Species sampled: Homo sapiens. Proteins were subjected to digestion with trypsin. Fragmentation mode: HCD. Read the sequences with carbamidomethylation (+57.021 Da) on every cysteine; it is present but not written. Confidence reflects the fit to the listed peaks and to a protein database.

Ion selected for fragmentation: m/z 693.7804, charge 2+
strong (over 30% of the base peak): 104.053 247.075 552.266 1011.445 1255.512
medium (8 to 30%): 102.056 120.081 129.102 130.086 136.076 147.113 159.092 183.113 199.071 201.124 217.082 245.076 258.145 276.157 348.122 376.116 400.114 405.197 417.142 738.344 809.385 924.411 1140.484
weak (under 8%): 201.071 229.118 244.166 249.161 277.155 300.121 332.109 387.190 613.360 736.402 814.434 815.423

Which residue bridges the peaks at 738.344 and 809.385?
The residue matching the gap of 71.041 is alanine (A), residue mass 71.037.

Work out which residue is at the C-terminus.
Lysine, written K.

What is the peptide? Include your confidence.
MN(+0.98)ESDAWFEEK
Match confidence: 99%

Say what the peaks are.
imm. E 102.056, imm. M 104.053, imm. F 120.081, y1-H2O 129.102, y1-NH3 130.086, y1 147.113, imm. W 159.092, internal-ES-H2O 199.071, internal-ES 217.082, internal-N(+0.98)E 245.076, b2 247.075, y2-H2O 258.145, y2 276.157, internal-N(+0.98)ES 332.109, a3 348.122, b3 376.116, y3-H2O 387.190, y3 405.197, y4 552.266, y5 738.344, y6 809.385, y7 924.411, y8 1011.445, y9 1140.484, y10 1255.512

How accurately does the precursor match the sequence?
The mass error is +1.2 ppm, as the calculated m/z is 693.7796.